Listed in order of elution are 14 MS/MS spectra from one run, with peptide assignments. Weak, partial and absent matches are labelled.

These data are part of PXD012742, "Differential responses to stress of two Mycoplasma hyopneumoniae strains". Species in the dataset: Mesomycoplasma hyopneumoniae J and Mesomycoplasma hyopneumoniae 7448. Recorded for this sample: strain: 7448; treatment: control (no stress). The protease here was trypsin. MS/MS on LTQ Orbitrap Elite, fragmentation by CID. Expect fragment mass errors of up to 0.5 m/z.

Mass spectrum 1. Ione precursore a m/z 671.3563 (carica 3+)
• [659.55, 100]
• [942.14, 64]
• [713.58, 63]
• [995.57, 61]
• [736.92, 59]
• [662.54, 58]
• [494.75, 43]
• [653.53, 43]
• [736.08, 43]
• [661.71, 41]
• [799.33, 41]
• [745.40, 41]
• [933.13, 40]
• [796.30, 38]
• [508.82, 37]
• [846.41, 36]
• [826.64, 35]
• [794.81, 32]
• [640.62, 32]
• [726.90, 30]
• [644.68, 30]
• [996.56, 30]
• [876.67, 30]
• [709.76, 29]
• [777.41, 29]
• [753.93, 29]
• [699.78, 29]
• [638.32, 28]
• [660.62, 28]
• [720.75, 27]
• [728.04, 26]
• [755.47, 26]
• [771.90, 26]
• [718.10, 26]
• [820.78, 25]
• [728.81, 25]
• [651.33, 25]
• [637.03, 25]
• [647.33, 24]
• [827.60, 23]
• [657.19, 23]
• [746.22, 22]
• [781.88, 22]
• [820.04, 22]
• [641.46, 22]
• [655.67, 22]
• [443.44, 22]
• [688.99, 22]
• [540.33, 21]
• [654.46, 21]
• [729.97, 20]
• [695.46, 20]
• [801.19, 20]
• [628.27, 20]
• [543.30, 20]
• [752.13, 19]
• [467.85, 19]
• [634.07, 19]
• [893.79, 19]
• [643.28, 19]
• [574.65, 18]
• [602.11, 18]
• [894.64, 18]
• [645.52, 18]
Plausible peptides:
#1 KPNAYSGKGISYQDEILK with an M+1 precursor (confident, 99%)
Mods: none
Calculated monoisotopic mass: 2010.0422 Da
Species: Mesomycoplasma hyopneumoniae
Peak identities:
- b10++, 508.82
- b12++, 634.07
- y11++, 647.33
- y6+, 745.40
- y6+ M+1, 746.22
- b14++, 755.47
- y14++, 801.19
- b15++, 820.04
- b8+, 846.41
- b16++, 876.67
- y16++, 893.79
- b17++, 933.13
- y17++, 942.14
- y8+, 995.57
- y8+ M+1, 996.56

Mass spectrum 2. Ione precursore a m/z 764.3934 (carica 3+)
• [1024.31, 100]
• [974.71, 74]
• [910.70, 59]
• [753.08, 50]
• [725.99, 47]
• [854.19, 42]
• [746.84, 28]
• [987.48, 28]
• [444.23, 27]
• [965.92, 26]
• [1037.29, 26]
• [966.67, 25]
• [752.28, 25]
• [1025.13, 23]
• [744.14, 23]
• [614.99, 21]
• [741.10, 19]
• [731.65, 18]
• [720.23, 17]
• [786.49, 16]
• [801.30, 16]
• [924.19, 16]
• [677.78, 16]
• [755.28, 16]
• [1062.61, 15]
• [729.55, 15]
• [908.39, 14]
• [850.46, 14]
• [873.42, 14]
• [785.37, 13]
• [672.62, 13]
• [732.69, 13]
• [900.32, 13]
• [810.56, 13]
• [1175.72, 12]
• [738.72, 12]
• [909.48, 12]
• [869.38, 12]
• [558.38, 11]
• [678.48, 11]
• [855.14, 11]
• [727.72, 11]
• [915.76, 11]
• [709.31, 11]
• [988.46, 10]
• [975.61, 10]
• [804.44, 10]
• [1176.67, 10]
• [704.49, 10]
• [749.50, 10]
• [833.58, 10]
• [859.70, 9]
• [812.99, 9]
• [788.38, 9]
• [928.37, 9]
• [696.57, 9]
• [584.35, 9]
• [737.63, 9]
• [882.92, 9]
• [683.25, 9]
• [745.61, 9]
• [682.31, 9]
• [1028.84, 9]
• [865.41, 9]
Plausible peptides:
#1 DKVQISDFEIKNDNSLPEAK with an M+1 precursor (confident, 98%)
Mods: none
Calculated monoisotopic mass: 2289.1489 Da
Species: Mesomycoplasma hyopneumoniae
Peak identities:
- y4+, 444.23
- y10++, 558.38
- b5+, 584.35
- y11++, 614.99
- b12++, 709.31
- y19+++, 725.99
- y13++, 753.08
- b7+, 786.49
- y14++, 810.56
- y15++, 854.19
- y8+, 873.42
- y16++, 910.70
- b16++, 924.19
- y17++, 974.71
- y9+, 987.48
- y9+ M+1, 988.46
- y18++, 1024.31
- b18++, 1037.29
- b9+, 1062.61
- b10+, 1175.72
- b10+ M+1, 1176.67

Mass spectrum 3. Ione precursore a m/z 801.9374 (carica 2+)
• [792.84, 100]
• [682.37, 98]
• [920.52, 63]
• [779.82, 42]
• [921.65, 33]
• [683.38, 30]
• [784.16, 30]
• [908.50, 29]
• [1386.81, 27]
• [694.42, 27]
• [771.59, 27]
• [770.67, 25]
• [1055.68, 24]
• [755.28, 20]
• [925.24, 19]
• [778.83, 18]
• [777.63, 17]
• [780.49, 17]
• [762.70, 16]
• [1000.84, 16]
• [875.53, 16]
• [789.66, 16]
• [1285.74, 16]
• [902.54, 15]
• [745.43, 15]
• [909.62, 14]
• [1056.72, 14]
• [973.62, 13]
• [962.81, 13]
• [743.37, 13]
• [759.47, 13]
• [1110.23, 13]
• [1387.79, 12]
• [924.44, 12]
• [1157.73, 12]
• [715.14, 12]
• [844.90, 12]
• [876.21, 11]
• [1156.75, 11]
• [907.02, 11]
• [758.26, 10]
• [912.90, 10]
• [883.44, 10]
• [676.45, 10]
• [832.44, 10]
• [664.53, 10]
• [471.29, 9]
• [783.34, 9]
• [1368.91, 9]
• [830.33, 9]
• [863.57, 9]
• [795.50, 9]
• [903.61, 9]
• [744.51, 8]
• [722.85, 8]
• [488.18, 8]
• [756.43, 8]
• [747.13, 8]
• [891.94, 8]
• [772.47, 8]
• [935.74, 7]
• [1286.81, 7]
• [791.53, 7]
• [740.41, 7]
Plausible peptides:
#1 SKTETFIIPYFQK with an M+1 precursor (confident, 99%)
Mods: none
Calculated monoisotopic mass: 1600.8501 Da
Species: Mesomycoplasma hyopneumoniae
Peak identities:
- b6-H2O+, 676.45
- y5+, 682.37
- y5+ M+1, 683.38
- b6+, 694.42
- y12++, 758.26
- precursor-H2O++, 792.84
- y6+, 795.50
- b8-H2O+, 902.54
- b8-H2O+ M+1, 903.61
- y7+, 908.50
- y7+ M+1, 909.62
- b8+, 920.52
- b8+ M+1, 921.65
- y8+, 1055.68
- y8+ M+1, 1056.72
- y9+, 1156.75
- y10+, 1285.74
- y10+ M+1, 1286.81
- y11+, 1386.81
- y11+ M+1, 1387.79

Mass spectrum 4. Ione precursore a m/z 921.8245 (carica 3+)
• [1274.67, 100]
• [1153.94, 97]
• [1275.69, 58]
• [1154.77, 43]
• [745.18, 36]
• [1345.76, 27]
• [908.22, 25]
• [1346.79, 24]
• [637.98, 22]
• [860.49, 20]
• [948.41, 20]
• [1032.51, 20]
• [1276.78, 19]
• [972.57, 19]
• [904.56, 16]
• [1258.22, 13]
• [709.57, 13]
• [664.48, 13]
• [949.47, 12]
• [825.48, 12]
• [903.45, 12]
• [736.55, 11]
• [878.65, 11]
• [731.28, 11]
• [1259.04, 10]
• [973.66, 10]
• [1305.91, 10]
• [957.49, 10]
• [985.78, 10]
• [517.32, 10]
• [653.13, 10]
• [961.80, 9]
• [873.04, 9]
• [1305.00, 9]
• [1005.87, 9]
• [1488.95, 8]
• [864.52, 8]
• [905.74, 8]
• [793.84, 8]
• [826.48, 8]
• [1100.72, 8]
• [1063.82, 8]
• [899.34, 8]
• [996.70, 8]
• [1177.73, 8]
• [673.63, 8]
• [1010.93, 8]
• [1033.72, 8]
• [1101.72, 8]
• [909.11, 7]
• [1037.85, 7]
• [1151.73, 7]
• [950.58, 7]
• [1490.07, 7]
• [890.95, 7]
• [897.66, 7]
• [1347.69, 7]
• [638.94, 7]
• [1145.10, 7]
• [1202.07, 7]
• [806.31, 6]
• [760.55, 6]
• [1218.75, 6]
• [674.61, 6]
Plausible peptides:
#1 AIGSKPASIFKGFLAPNDGMAEQAITK with an M+1 precursor (fairly confident, 85%)
#2 AIGSKPASIFKGFLAPN[Deamidated]DGMAEQAITK (doubtful, 15%)
Mods: none
Calculated monoisotopic mass: 2761.4473 Da
Species: Mesomycoplasma hyopneumoniae
Peak identities, taking the likeliest candidate:
- y12++, 637.98
- b13++, 653.13
- y13++, 673.63
- b14++, 709.57
- b15++, 745.18
- y7+, 760.55
- b16++, 793.84
- b9+, 825.48
- b9+ M+1, 826.48
- b26+++, 873.04
- b18++, 908.22
- y9+, 948.41
- y9+ M+1, 949.47
- b10+, 972.57
- b10+ M+1, 973.66
- b21++, 1037.85
- b11+, 1100.72
- y22++, 1153.94
- y11+, 1177.73
- b24++, 1202.07
- b25++, 1258.22
- y12+, 1274.67
- y12+ M+1, 1275.69
- y13+, 1345.76
- y13+ M+1, 1346.79
- b15+, 1488.95
- b15+ M+1, 1490.07

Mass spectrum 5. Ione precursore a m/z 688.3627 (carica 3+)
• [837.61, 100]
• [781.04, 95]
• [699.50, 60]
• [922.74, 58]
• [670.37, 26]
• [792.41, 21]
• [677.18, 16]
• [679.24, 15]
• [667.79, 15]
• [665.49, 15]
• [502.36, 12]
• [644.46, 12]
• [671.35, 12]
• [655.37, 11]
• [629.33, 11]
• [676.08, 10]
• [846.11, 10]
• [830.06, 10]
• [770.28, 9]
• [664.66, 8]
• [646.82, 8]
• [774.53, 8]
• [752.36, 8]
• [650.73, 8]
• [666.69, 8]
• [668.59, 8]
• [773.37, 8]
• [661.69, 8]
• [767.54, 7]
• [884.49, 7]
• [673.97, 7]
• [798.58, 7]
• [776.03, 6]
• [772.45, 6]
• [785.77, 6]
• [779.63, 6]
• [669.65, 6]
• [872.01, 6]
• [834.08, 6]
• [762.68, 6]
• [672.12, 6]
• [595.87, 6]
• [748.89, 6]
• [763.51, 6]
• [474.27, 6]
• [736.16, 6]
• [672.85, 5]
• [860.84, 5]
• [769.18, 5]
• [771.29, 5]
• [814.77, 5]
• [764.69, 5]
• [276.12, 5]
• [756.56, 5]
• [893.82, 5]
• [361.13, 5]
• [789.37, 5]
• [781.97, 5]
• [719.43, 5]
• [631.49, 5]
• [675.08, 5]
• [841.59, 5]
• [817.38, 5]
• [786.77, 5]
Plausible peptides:
#1 AFGLLYPGVNEELEQARR with an M+1 precursor (fairly confident, 90%)
Mods: none
Calculated monoisotopic mass: 2061.0643 Da
Species: Mesomycoplasma hyopneumoniae
Peak identities:
- b3+, 276.12
- b5+, 502.36
- y17+++, 664.66
- b6+, 665.49
- y12++, 699.50
- y6+, 772.45
- y13++, 781.04
- y14++, 837.61
- y16++, 922.74

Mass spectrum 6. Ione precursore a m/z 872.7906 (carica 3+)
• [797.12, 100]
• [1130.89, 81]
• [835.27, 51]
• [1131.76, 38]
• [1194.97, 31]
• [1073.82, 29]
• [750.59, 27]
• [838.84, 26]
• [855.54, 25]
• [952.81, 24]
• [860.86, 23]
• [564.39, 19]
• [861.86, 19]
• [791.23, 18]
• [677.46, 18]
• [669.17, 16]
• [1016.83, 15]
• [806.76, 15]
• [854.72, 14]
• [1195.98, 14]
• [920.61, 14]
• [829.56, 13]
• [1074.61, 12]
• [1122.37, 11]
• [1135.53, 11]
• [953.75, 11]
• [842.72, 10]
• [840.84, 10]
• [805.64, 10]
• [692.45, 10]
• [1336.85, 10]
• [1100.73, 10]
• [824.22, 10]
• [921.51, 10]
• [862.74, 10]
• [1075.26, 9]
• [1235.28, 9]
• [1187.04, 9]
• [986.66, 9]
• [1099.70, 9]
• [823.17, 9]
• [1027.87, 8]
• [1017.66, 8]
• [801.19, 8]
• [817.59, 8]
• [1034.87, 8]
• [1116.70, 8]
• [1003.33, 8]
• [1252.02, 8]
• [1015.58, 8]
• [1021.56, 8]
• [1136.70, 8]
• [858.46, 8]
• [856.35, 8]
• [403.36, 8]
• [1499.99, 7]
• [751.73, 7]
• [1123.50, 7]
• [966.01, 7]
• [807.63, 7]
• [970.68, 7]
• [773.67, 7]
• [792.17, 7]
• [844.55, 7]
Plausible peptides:
#1 INKNNQYQIYSTDIDKIFAQAK with an M+1 precursor (leaning, 75%)
#2 INKNN[Deamidated]QYQIYSTDIDKIFAQAK (doubtful, 5%)
#3 INKNNQYQ[Deamidated]IYSTDIDKIFAQAK (doubtful, 5%)
Species: Mesomycoplasma hyopneumoniae
Peak identities, taking the likeliest candidate:
- y7++, 403.36
- y5+, 564.39
- y12++, 669.17
- y6+, 677.46
- y13++, 750.59
- y20+++, 797.12
- y7+, 805.64
- b7-NH3+, 858.46
- y8+, 920.61
- y8+ M+1, 921.51
- y16++, 952.81
- y9-H2O+, 1015.58
- y17++, 1016.83
- y18++, 1073.82
- b9-NH3+, 1099.70
- b9+, 1116.70
- y19++, 1130.89
- b19++, 1135.53
- y20++, 1194.97
- b21++, 1235.28
- y21++, 1252.02
- y12+, 1336.85
- y13+, 1499.99

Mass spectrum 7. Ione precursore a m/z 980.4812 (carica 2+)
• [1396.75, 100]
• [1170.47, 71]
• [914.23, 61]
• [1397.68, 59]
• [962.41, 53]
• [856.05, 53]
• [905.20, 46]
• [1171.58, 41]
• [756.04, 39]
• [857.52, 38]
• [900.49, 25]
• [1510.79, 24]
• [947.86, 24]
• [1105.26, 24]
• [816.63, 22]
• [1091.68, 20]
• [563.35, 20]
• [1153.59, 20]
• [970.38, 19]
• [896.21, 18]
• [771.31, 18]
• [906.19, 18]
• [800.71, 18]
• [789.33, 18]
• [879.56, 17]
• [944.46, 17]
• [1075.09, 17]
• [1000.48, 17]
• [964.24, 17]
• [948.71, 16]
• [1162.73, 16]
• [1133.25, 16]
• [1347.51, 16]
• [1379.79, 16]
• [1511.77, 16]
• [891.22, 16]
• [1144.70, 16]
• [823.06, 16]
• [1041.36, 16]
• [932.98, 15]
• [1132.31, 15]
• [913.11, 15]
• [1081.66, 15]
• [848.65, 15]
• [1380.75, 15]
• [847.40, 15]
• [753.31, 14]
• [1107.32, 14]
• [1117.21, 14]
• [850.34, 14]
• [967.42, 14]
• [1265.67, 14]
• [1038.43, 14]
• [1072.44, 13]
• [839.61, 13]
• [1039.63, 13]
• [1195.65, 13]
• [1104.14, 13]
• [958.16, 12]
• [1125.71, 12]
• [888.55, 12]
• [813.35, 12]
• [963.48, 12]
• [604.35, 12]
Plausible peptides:
#1 TFSINPEPEFEKM[Oxidation]FLN with an M+1 precursor (confident, 99%)
Mods: oxidation on M13
Calculated monoisotopic mass: 1957.9132 Da
Species: Mesomycoplasma hyopneumoniae
Peak identities:
- b5+, 563.35
- y12++, 756.04
- b7+, 789.33
- y14++, 856.05
- b14++, 857.52
- b15++, 914.23
- y7+, 944.46
- y9-NH3+, 1153.59
- b10+, 1162.73
- y9+, 1170.47
- y9+ M+1, 1171.58
- y11+, 1396.75
- y11+ M+1, 1397.68
- y12+, 1510.79
- y12+ M+1, 1511.77

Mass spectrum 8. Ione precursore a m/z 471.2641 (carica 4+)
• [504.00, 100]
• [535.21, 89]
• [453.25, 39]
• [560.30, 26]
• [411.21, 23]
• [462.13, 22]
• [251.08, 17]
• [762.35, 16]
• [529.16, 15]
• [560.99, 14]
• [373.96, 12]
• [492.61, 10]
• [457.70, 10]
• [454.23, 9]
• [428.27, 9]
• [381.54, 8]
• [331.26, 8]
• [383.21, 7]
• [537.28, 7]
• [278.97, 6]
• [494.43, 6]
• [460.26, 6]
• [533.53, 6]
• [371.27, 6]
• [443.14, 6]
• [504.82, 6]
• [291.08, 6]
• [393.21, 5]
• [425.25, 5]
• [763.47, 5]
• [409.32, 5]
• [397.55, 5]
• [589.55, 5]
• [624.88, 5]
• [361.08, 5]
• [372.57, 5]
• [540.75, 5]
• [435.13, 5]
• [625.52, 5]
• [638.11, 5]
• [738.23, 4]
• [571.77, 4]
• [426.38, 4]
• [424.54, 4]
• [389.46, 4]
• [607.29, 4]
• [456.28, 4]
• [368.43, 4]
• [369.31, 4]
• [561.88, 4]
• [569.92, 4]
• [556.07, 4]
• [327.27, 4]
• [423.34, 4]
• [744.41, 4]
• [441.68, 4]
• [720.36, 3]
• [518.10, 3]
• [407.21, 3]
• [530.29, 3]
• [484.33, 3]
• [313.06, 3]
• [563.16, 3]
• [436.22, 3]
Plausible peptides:
#1 DYKPEEISAKILAYLK with an M+1 precursor (confident, 99%)
Mods: none
Calculated monoisotopic mass: 1880.0295 Da
Species: Mesomycoplasma hyopneumoniae
Peak identities:
- a2+, 251.08
- b2+, 278.97
- y10+++, 373.96
- b3+, 407.21
- y3+, 423.34
- y13+++, 492.61
- y9++, 504.00
- y14+++, 535.21
- y10++, 560.30
- y5+, 607.29
- y6+, 720.36
- b6+, 762.35
- b6+ M+1, 763.47

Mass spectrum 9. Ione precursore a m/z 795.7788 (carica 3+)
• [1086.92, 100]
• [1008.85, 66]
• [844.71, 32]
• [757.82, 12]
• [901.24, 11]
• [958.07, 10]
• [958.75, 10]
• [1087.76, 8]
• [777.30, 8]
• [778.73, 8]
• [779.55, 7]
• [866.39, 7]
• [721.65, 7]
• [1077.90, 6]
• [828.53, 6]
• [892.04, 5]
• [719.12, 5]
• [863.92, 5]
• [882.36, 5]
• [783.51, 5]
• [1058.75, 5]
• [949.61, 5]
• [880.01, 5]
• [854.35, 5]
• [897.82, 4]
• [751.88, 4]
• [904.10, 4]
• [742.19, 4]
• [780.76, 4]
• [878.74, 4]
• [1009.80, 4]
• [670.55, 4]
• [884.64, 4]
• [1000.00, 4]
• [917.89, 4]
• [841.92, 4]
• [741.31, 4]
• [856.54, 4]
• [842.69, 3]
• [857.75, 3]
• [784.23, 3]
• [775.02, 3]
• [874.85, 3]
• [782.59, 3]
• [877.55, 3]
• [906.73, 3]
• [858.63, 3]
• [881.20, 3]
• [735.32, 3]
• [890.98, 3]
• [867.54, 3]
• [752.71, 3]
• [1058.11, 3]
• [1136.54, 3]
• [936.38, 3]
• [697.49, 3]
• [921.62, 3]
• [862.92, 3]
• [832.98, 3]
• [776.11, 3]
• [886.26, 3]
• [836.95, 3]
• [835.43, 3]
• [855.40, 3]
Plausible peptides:
#1 IVGVTNLMDENEIKSALTPVLK with an M+1 precursor (tentative, 60%)
#2 IVGVTNLMDEN[Deamidated]EIKSALTPVLK (doubtful, 25%)
#3 IVGVTN[Deamidated]LMDENEIKSALTPVLK (doubtful, 15%)
Species: Mesomycoplasma hyopneumoniae
Peak identities, taking the likeliest candidate:
- b7+, 697.49
- y21+++, 757.82
- y15++, 844.71
- y16++, 901.24
- y17++, 958.07
- y18++, 1008.85
- y20++, 1086.92

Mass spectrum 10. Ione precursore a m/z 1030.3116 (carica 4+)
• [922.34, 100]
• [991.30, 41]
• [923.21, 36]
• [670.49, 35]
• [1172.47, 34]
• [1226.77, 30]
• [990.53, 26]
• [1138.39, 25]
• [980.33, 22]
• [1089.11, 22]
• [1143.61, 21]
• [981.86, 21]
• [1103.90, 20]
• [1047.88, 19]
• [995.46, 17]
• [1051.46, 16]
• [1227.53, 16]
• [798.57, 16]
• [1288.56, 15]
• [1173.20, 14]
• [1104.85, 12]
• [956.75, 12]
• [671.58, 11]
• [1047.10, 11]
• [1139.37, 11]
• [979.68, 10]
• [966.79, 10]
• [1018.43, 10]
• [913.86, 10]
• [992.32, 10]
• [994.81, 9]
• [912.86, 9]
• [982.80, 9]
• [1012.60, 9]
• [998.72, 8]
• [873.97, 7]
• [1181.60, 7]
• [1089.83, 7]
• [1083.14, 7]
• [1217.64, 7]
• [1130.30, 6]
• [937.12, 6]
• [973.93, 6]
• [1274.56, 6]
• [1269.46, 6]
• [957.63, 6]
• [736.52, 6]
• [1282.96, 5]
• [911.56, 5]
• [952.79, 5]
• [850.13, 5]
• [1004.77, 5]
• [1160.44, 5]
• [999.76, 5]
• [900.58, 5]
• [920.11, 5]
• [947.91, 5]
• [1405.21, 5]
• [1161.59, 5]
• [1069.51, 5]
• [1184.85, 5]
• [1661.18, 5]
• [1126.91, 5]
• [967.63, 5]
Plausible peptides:
#1 AALGQYSYIVDKNFNN[Deamidated]LIIHPLSNFSAQSIKPLALTR (doubtful, 30%)
#2 AALGQYSYIVDKNFNNLIIHPLSN[Deamidated]FSAQSIKPLALTR (doubtful, 25%)
#3 AALGQYSYIVDKNFN[Deamidated]NLIIHPLSNFSAQSIKPLALTR (doubtful, 15%)
#4 AALGQYSYIVDKN[Deamidated]FNNLIIHPLSNFSAQSIKPLALTR (doubtful, 10%)
Peak identities, taking the likeliest candidate:
- y6+, 670.49
- y6+ M+1, 671.58
- y7+, 798.57
- b16++, 900.58
- y8+, 911.56
- y17++, 922.34
- y18++, 990.53
- y9+, 998.72
- y9+ M+1, 999.76
- y27+++, 1018.43
- y19++, 1047.10
- y28+++, 1051.46
- y29+++, 1089.11
- y20++, 1103.90
- b20++, 1138.39
- y30+++, 1143.61
- y21++, 1160.44
- y31+++, 1172.47
- b11+, 1181.60
- y22++, 1217.64
- y32+++, 1226.77
- y33+++, 1269.46
- y34+++, 1288.56
- y25++, 1405.21
- b30++, 1661.18

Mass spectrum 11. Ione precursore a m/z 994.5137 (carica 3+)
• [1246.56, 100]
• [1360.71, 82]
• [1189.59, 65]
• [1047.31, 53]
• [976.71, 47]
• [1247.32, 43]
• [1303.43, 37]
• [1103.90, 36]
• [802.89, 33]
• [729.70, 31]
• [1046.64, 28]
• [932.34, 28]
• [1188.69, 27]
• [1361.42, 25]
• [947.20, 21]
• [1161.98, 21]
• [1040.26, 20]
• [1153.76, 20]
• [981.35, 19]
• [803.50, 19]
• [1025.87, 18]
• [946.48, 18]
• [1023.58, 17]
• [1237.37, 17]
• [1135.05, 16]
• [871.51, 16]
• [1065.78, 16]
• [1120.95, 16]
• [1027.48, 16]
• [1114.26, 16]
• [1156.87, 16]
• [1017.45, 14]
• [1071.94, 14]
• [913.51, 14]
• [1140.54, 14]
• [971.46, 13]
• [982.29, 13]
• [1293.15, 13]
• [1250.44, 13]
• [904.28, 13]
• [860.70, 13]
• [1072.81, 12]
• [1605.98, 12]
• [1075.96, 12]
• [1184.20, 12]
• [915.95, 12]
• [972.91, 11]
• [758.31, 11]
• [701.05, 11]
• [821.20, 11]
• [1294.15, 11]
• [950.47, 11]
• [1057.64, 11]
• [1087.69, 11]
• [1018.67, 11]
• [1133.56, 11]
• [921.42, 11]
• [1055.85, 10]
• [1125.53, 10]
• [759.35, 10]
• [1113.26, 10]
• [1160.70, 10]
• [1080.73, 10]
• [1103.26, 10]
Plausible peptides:
#1 FLDIDGN[Deamidated]LLSSTVFGPIDETNDIRLSK with an M+1 precursor (leaning, 70%)
#2 FLDIDGNLLSSTVFGPIDETN[Deamidated]DIRLSK with an M+1 precursor (doubtful, 15%)
Species: Mesomycoplasma hyopneumoniae
Peak identities, taking the likeliest candidate:
- y12++, 701.05
- y13++, 729.70
- b7-H2O+, 758.31
- y14++, 802.89
- b8-H2O+, 871.51
- y8+ or y17++, 946.48
- y19++, 1046.64
- y9-H2O+, 1057.64
- y20++, 1103.26
- b21++, 1125.53
- y21++, 1160.70
- y22++, 1189.59
- y23++, 1246.56
- y24++, 1303.43
- y25++, 1360.71

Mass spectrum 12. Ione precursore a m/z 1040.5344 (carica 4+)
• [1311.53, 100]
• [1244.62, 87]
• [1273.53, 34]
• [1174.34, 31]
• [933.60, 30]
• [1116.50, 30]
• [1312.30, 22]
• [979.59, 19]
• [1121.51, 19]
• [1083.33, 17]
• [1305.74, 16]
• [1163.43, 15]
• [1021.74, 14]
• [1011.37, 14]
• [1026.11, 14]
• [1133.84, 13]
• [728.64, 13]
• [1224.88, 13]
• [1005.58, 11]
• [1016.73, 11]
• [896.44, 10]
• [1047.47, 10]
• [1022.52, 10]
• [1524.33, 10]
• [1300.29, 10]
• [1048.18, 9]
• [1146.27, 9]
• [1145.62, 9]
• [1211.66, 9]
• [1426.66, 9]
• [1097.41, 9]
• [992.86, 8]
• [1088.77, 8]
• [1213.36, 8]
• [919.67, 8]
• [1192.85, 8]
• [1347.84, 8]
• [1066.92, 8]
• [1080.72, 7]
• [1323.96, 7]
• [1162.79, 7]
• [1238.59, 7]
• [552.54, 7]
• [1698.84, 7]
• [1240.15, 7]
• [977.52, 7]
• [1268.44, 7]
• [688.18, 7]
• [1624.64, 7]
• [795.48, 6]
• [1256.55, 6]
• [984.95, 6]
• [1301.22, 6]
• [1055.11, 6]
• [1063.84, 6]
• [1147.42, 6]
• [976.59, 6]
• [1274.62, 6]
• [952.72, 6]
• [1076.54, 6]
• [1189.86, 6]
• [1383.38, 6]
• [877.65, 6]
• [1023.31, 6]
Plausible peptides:
#1 LINSPISSVSLASNEFDDFSEKIESINTKDELVEFLK with an M+1 precursor (tentative, 45%)
#2 LIN[Deamidated]SPISSVSLASNEFDDFSEKIESINTKDELVEFLK (doubtful, 20%)
#3 LINSPISSVSLASNEFDDFSEKIESIN[Deamidated]TKDELVEFLK (doubtful, 15%)
#4 LINSPISSVSLASN[Deamidated]EFDDFSEKIESINTKDELVEFLK (doubtful, 10%)
Species: Mesomycoplasma hyopneumoniae
Peak identities, taking the likeliest candidate:
- y7+, 877.65
- y25+++ or y8+, 992.86
- y26+++, 1016.73
- y28+++, 1083.33
- y29+++, 1116.50
- y30+++, 1145.62
- y31+++, 1174.34
- y20++, 1192.85
- y33+++, 1244.62
- y34+++, 1273.53
- y35+++, 1311.53
- y22++, 1323.96
- y26++, 1524.33
- y28++, 1624.64

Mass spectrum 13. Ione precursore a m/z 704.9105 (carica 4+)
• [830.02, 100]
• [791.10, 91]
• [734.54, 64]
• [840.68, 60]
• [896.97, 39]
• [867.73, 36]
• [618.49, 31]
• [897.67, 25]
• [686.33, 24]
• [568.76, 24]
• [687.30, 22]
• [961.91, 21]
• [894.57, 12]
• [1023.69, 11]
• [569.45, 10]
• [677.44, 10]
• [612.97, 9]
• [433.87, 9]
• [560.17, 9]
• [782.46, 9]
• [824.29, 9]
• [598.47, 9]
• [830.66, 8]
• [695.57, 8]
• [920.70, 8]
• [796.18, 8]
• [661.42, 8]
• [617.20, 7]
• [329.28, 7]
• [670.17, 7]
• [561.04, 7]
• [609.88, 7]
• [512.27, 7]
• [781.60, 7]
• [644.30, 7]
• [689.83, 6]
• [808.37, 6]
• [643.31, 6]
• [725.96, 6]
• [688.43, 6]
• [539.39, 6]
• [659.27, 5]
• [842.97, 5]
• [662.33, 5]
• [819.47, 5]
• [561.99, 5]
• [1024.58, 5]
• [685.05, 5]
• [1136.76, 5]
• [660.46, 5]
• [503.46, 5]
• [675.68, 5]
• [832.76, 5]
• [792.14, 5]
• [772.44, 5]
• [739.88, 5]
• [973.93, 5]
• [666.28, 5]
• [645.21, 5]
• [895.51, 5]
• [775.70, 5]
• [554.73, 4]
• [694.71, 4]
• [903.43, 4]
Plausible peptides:
#1 TNLPIKNIELVLNEFFGITADVVKK with an M+1 precursor (fairly confident, 95%)
Mods: none
Calculated monoisotopic mass: 2814.5895 Da
Species: Mesomycoplasma hyopneumoniae
Peak identities:
- b3+, 329.28
- b10++, 568.76
- y16+++, 598.47
- y11++, 612.97
- b11++, 618.49
- y6+, 659.27
- y12++, 677.44
- y13++, 734.54
- b7+, 781.60
- y14++, 791.10
- y22+++, 830.02
- y15++, 840.68
- y23+++, 867.73
- b8+, 894.57
- b8+ M+1, 895.51
- y16++, 896.97
- y17++, 961.91
- b9+, 1023.69
- b9+ M+1, 1024.58
- b10+, 1136.76

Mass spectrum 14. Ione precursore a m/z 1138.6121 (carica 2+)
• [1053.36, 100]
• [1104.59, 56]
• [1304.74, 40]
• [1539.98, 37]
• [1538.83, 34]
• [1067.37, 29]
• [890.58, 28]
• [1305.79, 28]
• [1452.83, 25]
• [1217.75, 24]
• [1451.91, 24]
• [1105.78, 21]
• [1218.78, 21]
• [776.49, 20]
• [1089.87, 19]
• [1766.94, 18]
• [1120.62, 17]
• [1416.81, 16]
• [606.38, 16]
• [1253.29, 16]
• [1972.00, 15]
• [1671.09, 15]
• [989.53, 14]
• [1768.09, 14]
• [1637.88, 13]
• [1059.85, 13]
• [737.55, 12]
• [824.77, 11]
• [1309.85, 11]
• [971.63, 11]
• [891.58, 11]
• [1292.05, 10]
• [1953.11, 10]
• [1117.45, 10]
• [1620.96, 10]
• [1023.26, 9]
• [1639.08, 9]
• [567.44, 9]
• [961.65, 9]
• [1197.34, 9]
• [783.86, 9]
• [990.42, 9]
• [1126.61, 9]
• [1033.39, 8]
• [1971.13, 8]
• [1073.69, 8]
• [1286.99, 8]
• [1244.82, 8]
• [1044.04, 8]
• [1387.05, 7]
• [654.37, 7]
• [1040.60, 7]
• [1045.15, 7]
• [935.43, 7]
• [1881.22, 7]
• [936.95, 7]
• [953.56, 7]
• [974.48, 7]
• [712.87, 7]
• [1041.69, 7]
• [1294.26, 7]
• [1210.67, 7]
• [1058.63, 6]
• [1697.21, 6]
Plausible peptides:
#1 GLPQIEVSFSIDVNGITTVSAK with an M+1 precursor (leaning, 70%)
#2 GLPQIEVSFSIDVN[Deamidated]GITTVSAK (doubtful, 10%)
Peak identities, taking the likeliest candidate:
- y6+, 606.38
- b7+, 737.55
- y8+, 776.49
- y9+, 890.58
- y9+ M+1, 891.58
- b9-H2O+, 953.56
- b9+ or y10-H2O+, 971.63
- y10+, 989.53
- y10+ M+1, 990.42
- b10-H2O+, 1040.60
- y20-H2O++, 1044.04
- y20++, 1053.36
- b10+, 1058.63
- y11+, 1104.59
- y11+ M+1, 1105.78
- y12+, 1217.75
- y12+ M+1, 1218.78
- y13+, 1304.74
- y13+ M+1, 1305.79
- y14+, 1451.91
- y14+ M+1, 1452.83
- y15+, 1538.83
- y16-NH3+, 1620.96
- y16+, 1637.88
- y17+, 1766.94
- y17+ M+1, 1768.09
- b19-H2O+, 1953.11
- b19+, 1971.13